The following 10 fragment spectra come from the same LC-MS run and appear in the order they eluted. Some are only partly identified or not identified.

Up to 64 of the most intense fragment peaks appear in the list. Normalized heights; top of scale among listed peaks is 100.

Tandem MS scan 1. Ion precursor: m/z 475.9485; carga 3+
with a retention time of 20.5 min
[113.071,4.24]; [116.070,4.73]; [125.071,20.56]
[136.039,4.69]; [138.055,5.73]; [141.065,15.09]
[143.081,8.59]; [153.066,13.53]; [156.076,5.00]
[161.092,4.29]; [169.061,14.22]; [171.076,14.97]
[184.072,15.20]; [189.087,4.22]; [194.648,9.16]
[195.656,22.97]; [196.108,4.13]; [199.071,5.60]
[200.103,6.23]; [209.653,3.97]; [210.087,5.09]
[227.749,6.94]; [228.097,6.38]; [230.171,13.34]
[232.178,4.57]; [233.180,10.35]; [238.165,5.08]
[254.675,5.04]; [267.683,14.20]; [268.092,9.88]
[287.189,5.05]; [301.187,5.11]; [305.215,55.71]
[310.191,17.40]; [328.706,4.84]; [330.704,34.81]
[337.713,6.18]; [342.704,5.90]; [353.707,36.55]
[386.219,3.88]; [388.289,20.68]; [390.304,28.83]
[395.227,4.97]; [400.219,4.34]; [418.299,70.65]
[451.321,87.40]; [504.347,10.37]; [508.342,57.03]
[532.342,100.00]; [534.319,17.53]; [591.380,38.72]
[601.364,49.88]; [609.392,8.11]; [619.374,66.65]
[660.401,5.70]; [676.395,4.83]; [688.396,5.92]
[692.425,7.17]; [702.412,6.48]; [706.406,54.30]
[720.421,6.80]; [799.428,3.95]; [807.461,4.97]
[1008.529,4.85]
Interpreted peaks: {"T[Dehydrated]G-CO internal": 113.07, "T[Dehydrated]G internal": 141.07, "ST-CO internal": 161.09, "DT[Dehydrated]-CO internal": 171.08, "ST internal": 189.09, "DT[Dehydrated] internal": 199.07, "y2++": 254.68, "y3-H2O++": 287.19, "intact tag": 305.22, "y4++": 353.71, "a1": 390.30, "y5-H2O++": 395.23, "b1": 418.30, "y1": 451.32, "a3": 504.35, "y2": 508.34, "b3": 532.34, "y3": 591.38, "b4-H2O": 601.36, "b4": 619.37, "y4-H2O": 688.40, "a5": 692.43, "b5-H2O": 702.41, "y4": 706.41, "b5": 720.42, "y5": 807.46, "y8": 1008.53}
Shortlist:
  [TMTpro]-IGGSTDT[Dehydrated]GK[TMTpro] (70%)
  [TMTpro]-IGGSTD[Dehydrated]TGK[TMTpro] (15%)
The fragments leave the site open.
Protein's organism: Homo sapiens
Measured neutral mass: 1424.824 Da

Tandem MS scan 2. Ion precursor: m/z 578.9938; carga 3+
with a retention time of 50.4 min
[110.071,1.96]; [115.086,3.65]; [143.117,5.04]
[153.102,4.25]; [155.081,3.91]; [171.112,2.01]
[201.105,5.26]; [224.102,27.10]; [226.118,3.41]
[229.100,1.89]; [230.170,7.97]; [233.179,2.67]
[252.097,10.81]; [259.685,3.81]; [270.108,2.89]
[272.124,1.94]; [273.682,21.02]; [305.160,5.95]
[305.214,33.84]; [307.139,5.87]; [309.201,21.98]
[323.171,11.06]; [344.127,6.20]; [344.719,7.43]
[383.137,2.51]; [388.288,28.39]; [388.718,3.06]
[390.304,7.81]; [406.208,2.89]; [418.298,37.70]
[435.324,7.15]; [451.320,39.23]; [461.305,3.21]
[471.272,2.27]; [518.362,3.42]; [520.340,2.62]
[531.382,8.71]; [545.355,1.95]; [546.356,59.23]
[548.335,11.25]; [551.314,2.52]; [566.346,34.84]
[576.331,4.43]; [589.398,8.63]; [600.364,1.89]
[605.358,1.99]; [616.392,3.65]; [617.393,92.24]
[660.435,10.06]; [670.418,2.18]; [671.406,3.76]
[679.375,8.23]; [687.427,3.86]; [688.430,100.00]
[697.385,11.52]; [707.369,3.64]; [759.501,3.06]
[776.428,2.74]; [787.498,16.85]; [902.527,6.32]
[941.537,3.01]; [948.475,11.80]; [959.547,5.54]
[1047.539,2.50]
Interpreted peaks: -
Shortlist: no confident match
Measured neutral mass: 1733.960 Da

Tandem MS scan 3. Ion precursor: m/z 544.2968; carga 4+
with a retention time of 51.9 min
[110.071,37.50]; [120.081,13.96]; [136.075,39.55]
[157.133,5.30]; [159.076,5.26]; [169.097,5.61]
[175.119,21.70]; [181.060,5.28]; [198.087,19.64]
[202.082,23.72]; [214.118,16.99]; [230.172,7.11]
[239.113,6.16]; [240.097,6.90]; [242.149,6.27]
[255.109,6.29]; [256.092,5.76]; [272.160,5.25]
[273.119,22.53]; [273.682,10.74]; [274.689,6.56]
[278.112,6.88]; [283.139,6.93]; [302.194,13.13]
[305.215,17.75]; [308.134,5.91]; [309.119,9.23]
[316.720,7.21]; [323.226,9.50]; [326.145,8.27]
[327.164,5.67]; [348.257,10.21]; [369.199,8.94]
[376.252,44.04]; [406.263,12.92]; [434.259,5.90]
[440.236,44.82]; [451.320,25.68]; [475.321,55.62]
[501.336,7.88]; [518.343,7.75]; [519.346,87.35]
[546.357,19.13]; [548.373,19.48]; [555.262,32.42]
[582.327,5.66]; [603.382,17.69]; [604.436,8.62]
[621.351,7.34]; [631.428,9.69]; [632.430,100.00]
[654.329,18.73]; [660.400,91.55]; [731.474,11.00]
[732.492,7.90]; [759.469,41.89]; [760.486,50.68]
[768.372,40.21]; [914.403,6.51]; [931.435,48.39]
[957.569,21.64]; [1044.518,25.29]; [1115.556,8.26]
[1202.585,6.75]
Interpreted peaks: {"immonium H": 110.07, "immonium Y": 136.08, "SA internal": 159.08, "y1": 175.12, "NS internal": 202.08, "VN internal": 214.12, "NSA-H2O internal": 255.11, "SAL internal": 272.16, "NSA internal": 273.12, "YN internal": 278.11, "intact tag": 305.22, "a1": 348.26, "y3": 369.20, "b1": 376.25, "y4": 440.24, "b2": 475.32, "b3": 546.36, "y5": 555.26, "b4": 603.38, "y6": 654.33, "b5": 660.40, "a6": 731.47, "b6": 759.47, "y7": 768.37, "y8-NH3": 914.40, "y8": 931.44, "y9": 1044.52, "y10": 1115.56, "y11": 1202.59}
Shortlist:
  [TMTpro]-AVAGGVVNSALYNVDAGHR (99%)
Formula: C88[13C]7H153N27[15N]2O29
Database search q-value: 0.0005
Protein's organism: Homo sapiens
Measured neutral mass: 2173.158 Da
Order taken from the database: V7-N8, G17-H18

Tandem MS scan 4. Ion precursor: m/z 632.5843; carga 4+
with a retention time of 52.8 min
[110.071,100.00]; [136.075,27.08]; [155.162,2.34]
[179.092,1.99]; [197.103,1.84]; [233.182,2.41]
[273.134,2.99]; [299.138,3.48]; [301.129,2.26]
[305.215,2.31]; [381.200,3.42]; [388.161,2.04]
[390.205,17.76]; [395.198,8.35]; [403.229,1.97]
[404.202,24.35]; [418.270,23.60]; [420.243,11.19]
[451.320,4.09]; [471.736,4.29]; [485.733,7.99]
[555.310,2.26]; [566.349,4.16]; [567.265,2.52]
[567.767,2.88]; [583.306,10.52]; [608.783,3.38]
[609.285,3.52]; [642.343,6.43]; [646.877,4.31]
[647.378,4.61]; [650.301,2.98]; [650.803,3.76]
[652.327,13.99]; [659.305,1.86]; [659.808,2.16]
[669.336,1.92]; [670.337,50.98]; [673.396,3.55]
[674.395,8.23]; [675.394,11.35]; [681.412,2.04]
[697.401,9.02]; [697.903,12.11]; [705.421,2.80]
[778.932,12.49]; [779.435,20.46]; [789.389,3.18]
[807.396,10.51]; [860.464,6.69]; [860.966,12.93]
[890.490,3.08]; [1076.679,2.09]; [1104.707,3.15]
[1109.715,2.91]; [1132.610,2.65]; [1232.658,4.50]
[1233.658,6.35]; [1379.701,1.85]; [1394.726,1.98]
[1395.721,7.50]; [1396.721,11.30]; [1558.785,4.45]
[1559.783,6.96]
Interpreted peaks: {"immonium H": 110.07, "immonium Y": 136.08, "HY-CO internal": 273.13, "HY internal": 301.13, "intact tag": 305.22, "YSH internal": 388.16, "b4-H2O++": 395.20, "b4++": 404.20, "y4++": 418.27, "b1": 420.24, "y1": 451.32, "b5++": 485.73, "a2": 555.31, "y2": 566.35, "b6++": 567.27, "b6++ iso1": 567.77, "b2": 583.31, "b7-H2O++": 608.78, "b7-H2O++ iso1": 609.29, "a3": 642.34, "y8++": 646.88, "y8++ iso1": 647.38, "b3-H2O": 652.33, "b8-H2O++": 659.31, "b8-H2O++ iso1": 659.81, "b3": 670.34, "y9++": 697.40, "y9++ iso1": 697.90, "y3-NH3": 705.42, "y10++": 778.93, "y10++ iso1": 779.44, "b4-H2O": 789.39, "b4": 807.40, "y11++": 860.46, "y11++ iso1": 860.97}
Shortlist:
  [TMTpro]-DYSHYYTTIQDLRDK[TMTpro] with an M+1 precursor (99%)
Formula: C101[13C]14H174N24[15N]4O35
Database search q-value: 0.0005
Protein's organism: Homo sapiens
Measured neutral mass: 2526.308 Da (M+1 peak)
Order taken from the database: T8-D11, L12-R13

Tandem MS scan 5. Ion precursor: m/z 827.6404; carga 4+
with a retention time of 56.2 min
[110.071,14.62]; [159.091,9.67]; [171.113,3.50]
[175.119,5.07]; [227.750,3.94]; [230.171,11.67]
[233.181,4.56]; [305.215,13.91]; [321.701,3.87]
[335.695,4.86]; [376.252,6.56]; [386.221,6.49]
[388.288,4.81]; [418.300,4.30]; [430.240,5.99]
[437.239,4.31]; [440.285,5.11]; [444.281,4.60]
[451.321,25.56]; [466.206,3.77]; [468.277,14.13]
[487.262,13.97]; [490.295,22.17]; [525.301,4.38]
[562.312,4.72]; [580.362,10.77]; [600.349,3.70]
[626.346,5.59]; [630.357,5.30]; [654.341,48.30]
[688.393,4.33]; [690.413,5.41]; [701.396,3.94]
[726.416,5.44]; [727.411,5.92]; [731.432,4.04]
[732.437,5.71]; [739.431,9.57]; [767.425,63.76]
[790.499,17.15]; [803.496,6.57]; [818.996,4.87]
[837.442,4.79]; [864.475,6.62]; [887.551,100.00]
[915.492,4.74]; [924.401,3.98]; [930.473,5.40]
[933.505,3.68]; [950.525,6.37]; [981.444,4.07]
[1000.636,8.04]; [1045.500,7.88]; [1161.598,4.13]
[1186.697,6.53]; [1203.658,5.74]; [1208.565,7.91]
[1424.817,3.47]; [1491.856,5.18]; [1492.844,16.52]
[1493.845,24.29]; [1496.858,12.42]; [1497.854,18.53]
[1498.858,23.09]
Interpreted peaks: {"immonium H": 110.07, "immonium W": 159.09, "y1": 175.12, "intact tag": 305.22, "b1": 376.25, "b2": 490.30, "y5": 630.36, "b4": 688.39, "y6": 767.43, "b7-H2O": 915.49, "y14++": 924.40, "y7": 930.47, "b7": 933.51, "y8": 1045.50, "b9": 1161.60, "y9": 1208.57}
Shortlist:
  [TMTpro]-ANPTTGSVEWLEEDEHYDYHQE[Methyl]IAR (30%)
Measured neutral mass: 3306.532 Da

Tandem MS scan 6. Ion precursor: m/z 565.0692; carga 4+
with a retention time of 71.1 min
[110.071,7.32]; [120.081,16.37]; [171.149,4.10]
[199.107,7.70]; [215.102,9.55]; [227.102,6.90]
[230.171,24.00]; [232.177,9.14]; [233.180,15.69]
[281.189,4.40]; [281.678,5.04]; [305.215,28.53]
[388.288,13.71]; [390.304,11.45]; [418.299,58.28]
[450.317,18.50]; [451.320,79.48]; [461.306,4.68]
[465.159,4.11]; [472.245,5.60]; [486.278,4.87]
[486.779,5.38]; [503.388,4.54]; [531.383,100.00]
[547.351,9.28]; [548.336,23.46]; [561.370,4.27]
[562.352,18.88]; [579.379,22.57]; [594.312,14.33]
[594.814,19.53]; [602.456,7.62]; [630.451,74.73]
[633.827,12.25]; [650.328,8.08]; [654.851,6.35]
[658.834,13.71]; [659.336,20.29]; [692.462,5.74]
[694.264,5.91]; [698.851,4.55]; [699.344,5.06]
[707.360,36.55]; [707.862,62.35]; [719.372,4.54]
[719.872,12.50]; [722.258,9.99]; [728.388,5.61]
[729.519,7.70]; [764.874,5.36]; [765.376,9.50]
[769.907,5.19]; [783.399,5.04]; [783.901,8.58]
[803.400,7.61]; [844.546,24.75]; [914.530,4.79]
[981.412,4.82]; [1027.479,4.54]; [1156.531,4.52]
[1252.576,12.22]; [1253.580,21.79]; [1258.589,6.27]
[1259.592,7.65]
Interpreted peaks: {"PE-CO internal": 199.11, "VD internal": 215.10, "PE internal": 227.10, "y2-NH3++": 281.68, "intact tag": 305.22, "a1": 390.30, "b1": 418.30, "y1": 451.32, "y5++": 486.28, "y5++ iso1": 486.78, "a2": 503.39, "b2": 531.38, "y2-H2O": 561.37, "y2-NH3": 562.35, "y2": 579.38, "y7++": 594.31, "y7++ iso1": 594.81, "a3": 602.46, "b3": 630.45, "y8-NH3++": 650.33, "y8++": 658.83, "y8++ iso1": 659.34, "y3": 692.46, "y9-NH3++": 698.85, "y9++": 707.36, "y9++ iso1": 707.86, "PETDE[Cation:Na]Q internal": 722.26, "b4": 729.52, "y10++": 764.87, "y10++ iso1": 765.38, "b5": 844.55}
Shortlist:
  [TMTpro]-LLVVDPETDEQLQK[TMTpro] and a sodium ion in place of a proton (+21.982 Da), position not fixed by the fragments (90%)
Protein's organism: Homo sapiens
Measured neutral mass: 2256.248 Da

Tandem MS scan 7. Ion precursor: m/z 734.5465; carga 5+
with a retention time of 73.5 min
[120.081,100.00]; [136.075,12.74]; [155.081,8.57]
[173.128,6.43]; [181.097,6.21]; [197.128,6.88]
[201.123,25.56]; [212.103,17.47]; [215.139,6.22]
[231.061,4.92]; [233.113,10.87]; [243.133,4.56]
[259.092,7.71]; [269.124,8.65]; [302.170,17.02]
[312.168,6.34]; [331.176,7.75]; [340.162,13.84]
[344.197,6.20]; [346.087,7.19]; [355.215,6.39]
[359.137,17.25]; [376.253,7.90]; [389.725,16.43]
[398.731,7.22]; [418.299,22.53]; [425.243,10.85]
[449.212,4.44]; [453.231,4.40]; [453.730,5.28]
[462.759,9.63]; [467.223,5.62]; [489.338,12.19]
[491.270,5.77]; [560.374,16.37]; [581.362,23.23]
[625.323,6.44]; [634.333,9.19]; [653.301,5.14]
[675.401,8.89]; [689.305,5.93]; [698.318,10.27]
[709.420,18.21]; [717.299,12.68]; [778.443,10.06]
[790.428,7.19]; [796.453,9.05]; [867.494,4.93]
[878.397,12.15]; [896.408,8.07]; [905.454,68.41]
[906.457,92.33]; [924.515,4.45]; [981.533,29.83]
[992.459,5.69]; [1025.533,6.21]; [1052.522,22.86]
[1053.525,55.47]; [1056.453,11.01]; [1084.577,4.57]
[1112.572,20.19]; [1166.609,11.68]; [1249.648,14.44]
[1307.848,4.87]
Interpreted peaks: {"immonium F": 120.08, "immonium Y": 136.08, "PGG internal": 212.10, "y2": 233.11, "PGGG internal": 269.12, "PGGGA internal": 340.16, "PGGM[Oxidation] internal": 359.14, "b1": 418.30, "PPSGGA internal": 467.22, "b2": 581.36, "b3": 709.42, "b4-H2O": 778.44, "b4": 796.45, "b5": 867.49, "b6": 924.52, "b7": 981.53, "a8": 1084.58, "b8": 1112.57}
Shortlist:
  [TMTpro]-LYQSAGGMPGGM[Oxidation]PGGFPGGGAPPSGGASSGPTIEEVD with an M+2 precursor (60%)
  [TMTpro]-LYQSAGGMP[Oxidation]GGMPGGFPGGGAPPSGGASSGPTIEEVD with an M+2 precursor (10%)
  [TMTpro]-LYQSAGGMPGGMP[Oxidation]GGFPGGGAPPSGGASSGPTIEEVD with an M+2 precursor (10%)
  [TMTpro]-LYQSAGGMPGGMPGGFP[Oxidation]GGGAPPSGGASSGPTIEEVD with an M+2 precursor (10%)
The fragments leave the site open.
Protein's organism: Homo sapiens
Measured neutral mass: 3667.696 Da (M+2 peak)

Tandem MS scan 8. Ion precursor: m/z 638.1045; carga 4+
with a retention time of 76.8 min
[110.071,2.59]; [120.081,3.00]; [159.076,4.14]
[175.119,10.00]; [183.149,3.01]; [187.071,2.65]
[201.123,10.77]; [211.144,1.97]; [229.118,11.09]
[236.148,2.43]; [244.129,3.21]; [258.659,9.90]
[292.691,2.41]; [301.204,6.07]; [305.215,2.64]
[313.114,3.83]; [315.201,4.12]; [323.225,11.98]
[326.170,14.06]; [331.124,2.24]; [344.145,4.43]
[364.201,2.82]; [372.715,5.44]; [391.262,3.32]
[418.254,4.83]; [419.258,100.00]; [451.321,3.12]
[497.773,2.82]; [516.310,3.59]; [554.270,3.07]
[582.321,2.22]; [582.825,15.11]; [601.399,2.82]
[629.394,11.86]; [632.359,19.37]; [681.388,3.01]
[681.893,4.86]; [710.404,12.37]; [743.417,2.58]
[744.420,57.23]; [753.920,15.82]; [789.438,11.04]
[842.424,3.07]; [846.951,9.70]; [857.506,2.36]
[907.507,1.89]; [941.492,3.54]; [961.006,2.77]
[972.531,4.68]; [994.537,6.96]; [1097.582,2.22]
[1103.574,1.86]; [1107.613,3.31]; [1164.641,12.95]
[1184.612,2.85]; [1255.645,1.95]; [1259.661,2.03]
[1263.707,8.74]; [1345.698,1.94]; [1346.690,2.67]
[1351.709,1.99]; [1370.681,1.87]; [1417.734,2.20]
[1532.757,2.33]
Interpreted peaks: {"immonium H": 110.07, "immonium F": 120.08, "LP-CO internal": 183.15, "DL-CO internal": 201.12, "LP internal": 211.14, "DL internal": 229.12, "intact tag": 305.22, "NSQ[Deamidated]-H2O internal": 313.11, "LPD internal": 326.17, "NSQ[Deamidated] internal": 331.12, "a2": 391.26, "b2": 419.26, "y1": 451.32, "a4": 601.40, "b4": 629.39, "b5": 744.42, "y11++": 846.95, "b6": 857.51, "y13++": 961.01, "y6": 1107.61}
Shortlist:
  [TMTpro]-GGLPDLVVWNSQ[Deamidated]SRHFK[TMTpro] (20%)
  [TMTpro]-GGLPDLVVWN[Deamidated]SQSRHFK[TMTpro] (10%)
The fragments leave the site open.
Measured neutral mass: 2548.389 Da

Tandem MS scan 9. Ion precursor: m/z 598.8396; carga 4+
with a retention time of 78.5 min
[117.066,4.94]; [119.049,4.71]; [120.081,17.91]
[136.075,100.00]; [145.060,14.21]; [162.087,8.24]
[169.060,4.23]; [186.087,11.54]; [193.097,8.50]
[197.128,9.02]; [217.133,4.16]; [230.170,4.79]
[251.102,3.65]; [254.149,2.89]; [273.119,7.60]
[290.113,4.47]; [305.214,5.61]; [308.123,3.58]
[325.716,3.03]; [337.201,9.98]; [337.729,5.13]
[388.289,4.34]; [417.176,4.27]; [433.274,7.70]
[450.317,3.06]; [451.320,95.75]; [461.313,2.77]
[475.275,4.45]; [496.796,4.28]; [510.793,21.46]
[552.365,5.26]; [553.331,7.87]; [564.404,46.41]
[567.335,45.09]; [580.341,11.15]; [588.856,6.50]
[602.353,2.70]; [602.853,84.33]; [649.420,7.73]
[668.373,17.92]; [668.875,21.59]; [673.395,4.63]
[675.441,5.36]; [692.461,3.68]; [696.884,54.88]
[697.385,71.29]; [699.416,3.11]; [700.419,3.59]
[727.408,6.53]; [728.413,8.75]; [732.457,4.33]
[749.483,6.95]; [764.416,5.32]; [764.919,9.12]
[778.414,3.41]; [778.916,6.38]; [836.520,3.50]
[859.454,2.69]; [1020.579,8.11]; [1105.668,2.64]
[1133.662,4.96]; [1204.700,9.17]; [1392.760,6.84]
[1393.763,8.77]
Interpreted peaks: {"SG-CO internal": 117.07, "immonium Y": 136.08, "SG internal": 145.06, "GQ internal": 186.09, "YS internal": 251.10, "SGQ internal": 273.12, "GYS-H2O internal": 290.11, "intact tag": 305.21, "GYS internal": 308.12, "b3++": 337.20, "y1": 451.32, "b1": 461.31, "b5++": 475.28, "b6++": 510.79, "y2": 564.40, "b7++": 567.34, "b8++": 602.85, "b9++": 668.37, "b9++ iso1": 668.88, "b3": 673.40, "y3-NH3": 675.44, "y3": 692.46, "b10++": 696.88, "b10++ iso1": 697.39, "y4-NH3": 732.46, "y4": 749.48, "b11++": 778.41, "b11++ iso1": 778.92, "y5": 836.52, "b6": 1020.58, "a7": 1105.67, "b7": 1133.66, "b8": 1204.70, "b10": 1392.76, "b10 iso1": 1393.76}
Shortlist:
  [TMTpro]-RPDLYALAMGYSGQLK[TMTpro] with an M+1 precursor (99%)
Formula: C96[13C]14H177N23[15N]4O29S
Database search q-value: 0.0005
Protein's organism: Homo sapiens
Measured neutral mass: 2391.329 Da (M+1 peak)
Order taken from the database: P2-D3, L4-Y5

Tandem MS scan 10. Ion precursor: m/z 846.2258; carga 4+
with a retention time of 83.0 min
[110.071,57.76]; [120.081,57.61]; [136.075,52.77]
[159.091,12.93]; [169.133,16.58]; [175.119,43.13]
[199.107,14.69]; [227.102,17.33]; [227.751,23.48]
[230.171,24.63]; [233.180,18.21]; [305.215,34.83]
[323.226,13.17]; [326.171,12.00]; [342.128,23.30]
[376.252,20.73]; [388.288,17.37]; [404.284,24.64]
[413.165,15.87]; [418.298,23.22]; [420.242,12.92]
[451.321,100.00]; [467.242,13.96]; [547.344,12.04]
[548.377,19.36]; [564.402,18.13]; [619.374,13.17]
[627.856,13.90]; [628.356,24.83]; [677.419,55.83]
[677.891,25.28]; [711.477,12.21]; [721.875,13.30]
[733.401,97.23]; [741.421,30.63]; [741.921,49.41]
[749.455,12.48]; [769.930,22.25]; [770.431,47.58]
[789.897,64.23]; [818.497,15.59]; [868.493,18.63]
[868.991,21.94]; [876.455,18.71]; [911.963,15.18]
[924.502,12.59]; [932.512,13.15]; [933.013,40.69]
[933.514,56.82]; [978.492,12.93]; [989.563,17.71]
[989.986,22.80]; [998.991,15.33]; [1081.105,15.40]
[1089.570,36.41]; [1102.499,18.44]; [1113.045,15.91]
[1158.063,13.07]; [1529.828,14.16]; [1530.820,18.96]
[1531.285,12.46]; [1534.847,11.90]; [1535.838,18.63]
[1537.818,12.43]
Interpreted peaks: {"intact tag": 305.22, "y1": 451.32, "b5++": 627.86, "b5++ iso1": 628.36, "y3": 677.42, "b7++": 741.42, "b7++ iso1": 741.92, "b8++": 769.93, "b8++ iso1": 770.43, "b11++": 932.51, "b11++ iso1": 933.01, "b11++ iso2": 933.51, "y7": 1089.57}
Shortlist:
  [TMTpro]-MK[TMTpro]EEQVQGPVELLSIPEDAPEK[TMTpro] with an M+3 precursor (90%)
Formula: C131[13C]21H251N29[15N]6O47S
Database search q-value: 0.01
Protein's organism: Homo sapiens
Measured neutral mass: 3380.874 Da (M+3 peak)
Order taken from the database: M1-Q5, V6-Q7, P9-E11, L12-I15, P16-A19, P20-E21

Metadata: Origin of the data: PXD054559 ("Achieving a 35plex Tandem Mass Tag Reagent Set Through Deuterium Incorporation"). Sample source (organism): Homo sapiens. Conditions of this sample: material: cells. The proteins underwent trypsin digestion. Fragmentation | HCD.